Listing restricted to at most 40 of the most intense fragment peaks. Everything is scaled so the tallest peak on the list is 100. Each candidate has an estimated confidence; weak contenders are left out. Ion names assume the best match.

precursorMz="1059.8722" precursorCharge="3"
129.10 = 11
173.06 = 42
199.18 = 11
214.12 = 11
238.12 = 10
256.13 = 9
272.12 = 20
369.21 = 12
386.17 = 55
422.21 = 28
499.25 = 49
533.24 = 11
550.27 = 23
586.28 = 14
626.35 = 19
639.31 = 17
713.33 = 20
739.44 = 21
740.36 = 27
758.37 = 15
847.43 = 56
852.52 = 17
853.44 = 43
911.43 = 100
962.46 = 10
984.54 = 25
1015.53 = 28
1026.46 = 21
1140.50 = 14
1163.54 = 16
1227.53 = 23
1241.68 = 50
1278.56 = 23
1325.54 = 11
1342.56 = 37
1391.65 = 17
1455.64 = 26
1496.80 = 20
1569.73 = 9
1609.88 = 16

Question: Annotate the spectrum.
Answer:
422.21 y(3) +M(+15.99)QK
550.27 y(4) +Q
713.33 y(5) +Y
911.43 y(7) +PT
1026.46 y(8) +D
1140.50 y(9) +N
1227.53 y(10) +S
1342.56 y(11) +D
1455.64 y(12) +I
758.37 b(7)
984.54 b(9) +LI
1241.68 b(11) +KE
1496.80 b(14) +PSA
1609.88 b(15) +I
129.10 y(1)-H2O
533.24 y(4)-NH3
847.43 y(7)-CH4SO
962.46 y(8)-CH4SO
1163.54 y(10)-CH4SO
1278.56 y(11)-CH4SO
1325.54 y(11)-NH3
1391.65 y(12)-CH4SO
639.31 b(6)-H2O
740.36 b(7)-H2O
853.44 b(8)-H2O
238.12 int. PSA-H2O
256.13 int. PSA
369.21 int. PSAI

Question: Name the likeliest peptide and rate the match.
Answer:
1) (+42.01)-EVN(+0.98)LSATLIKEPSAIIIDSNDPTYQM(+15.99)QK - 0.99